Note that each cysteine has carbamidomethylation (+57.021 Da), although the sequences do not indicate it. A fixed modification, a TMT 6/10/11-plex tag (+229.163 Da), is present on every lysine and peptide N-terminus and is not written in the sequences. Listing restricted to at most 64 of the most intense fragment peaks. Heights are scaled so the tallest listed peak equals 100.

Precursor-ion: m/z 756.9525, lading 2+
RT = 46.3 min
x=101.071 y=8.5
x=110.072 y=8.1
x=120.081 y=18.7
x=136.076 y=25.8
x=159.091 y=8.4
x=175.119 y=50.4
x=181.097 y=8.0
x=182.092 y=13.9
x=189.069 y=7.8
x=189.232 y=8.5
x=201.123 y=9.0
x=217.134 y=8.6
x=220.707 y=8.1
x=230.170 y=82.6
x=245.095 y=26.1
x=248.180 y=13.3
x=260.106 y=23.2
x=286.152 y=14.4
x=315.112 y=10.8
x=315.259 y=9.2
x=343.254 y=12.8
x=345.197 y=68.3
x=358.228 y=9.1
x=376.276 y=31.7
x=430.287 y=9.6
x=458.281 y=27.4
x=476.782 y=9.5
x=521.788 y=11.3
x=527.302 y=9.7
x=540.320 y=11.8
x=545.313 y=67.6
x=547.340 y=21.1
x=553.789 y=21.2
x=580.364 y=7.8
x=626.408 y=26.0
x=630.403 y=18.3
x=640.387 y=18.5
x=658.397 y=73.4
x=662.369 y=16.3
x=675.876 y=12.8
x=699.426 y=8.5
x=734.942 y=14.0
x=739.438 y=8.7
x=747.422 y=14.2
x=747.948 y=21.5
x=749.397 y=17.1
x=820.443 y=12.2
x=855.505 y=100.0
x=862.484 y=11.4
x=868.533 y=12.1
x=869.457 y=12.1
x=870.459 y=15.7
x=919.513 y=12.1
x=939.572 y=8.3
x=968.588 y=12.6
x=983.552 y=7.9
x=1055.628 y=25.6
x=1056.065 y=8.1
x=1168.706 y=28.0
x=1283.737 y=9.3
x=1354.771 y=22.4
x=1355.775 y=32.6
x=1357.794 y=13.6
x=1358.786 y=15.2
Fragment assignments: immonium Q (101.071); y1 (175.119); LS internal (201.123); cleaved tag (230.170); y2-NH3 (286.152); b1 (345.197); a2 (430.287); b2 (458.281); b3-H2O (527.302); b3 (545.313); a4 (630.403); b4-H2O (640.387); b4 (658.397); precursor-H2O++ (747.948); y8 (855.505); b6 (868.533); b7 (939.572); y9 (968.588); y10 (1055.628); y11 (1168.706)
Shortlist: {"DLSIPLATGLQR": "almost certain"}
Mods: only the fixed ones
Molecular formula: C64[13C]4H118N17[15N]O20
Monoisotopic mass: 1511.8874 Da
Share of listed intensity explained: 52%
Cleavages seen: 7 of 11
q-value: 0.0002
Probable co-eluting peptide: M(ox)ITAGTVPFPM(ox)LSDGGGK, charge 3, m/z 757.07; its peaks: y1 (376.276); y4 (547.340); y5 (662.369); y6 (749.397); b6 (820.443); y7 (862.484); b7 (919.513)

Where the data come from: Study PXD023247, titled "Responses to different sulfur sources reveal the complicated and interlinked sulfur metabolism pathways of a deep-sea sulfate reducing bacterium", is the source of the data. Taxonomy: Oceanidesulfovibrio marinus. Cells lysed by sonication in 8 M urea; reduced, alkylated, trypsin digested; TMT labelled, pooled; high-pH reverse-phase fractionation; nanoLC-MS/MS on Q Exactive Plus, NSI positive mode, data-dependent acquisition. The sample: run type: fraction series; strain: CS1; material: cells. The protease here was trypsin. Setup: Q Exactive Plus, HCD.